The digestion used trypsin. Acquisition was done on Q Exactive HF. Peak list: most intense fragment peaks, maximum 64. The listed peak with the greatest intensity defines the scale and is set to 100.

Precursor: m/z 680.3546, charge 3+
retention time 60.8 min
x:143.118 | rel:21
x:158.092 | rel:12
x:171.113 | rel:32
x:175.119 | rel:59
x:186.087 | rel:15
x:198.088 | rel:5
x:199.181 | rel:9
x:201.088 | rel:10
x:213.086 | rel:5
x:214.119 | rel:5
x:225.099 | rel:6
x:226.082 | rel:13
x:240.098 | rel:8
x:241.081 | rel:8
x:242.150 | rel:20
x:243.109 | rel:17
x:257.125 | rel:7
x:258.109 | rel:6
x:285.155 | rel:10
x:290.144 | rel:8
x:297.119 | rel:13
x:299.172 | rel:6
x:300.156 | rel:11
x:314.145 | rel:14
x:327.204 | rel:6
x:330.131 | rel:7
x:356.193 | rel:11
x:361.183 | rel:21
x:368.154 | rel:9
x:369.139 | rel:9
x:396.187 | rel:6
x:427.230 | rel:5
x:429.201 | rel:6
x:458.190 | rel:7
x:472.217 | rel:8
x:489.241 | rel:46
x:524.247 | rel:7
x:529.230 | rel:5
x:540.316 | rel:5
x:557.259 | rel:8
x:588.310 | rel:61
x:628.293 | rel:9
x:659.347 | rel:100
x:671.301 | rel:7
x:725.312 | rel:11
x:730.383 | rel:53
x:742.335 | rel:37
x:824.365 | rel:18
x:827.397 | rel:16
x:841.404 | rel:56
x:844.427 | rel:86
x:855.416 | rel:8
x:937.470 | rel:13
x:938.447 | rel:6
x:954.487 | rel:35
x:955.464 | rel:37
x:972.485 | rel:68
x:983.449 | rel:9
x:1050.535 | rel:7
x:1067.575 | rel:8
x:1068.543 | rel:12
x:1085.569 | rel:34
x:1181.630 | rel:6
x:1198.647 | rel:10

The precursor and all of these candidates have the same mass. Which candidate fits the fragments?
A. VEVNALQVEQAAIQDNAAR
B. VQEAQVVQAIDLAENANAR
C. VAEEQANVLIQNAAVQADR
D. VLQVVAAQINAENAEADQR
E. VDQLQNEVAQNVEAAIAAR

C - VAEEQANVLIQNAAVQADR. The counts of b and y ions that match are 2 for A, 2 for B, 20 for C, 2 for D and 2 for E.

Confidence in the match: confident, 99%
Annotation:
- 175.119: y1
- 290.144: y2
- 361.183: y3
- 489.241: y4
- 588.310: y5
- 659.347: y6
- 730.383: y7
- 844.427: y8
- 972.485: y9
- 1085.569: y10
- 1198.647: y11
- 171.113: b2
- 300.156: b3
- 429.201: b4
- 557.259: b5
- 628.293: b6
- 742.335: b7
- 841.404: b8
- 954.487: b9
- 1067.575: b10
- 158.092: y1-NH3
- 472.217: y4-NH3
- 827.397: y8-NH3
- 955.464: y9-NH3
- 1068.543: y10-NH3
- 1181.630: y11-NH3
- 725.312: b7-NH3
- 937.470: b9-NH3
- 143.118: a2
- 186.087: internal AN
- 201.088: internal AE
- 214.119: internal NV
- 240.098: internal EQ-H2O
- 242.150: internal IQ
- 243.109: internal QN
- 257.125: internal NAA
- 258.109: internal EQ
- 285.155: internal ANV
- 299.172: internal AVQ
- 314.145: internal QAN
- 327.204: internal NVL
- 330.131: internal AEE
- 356.193: internal IQN
- 427.230: internal IQNA
- 458.190: internal AEEQ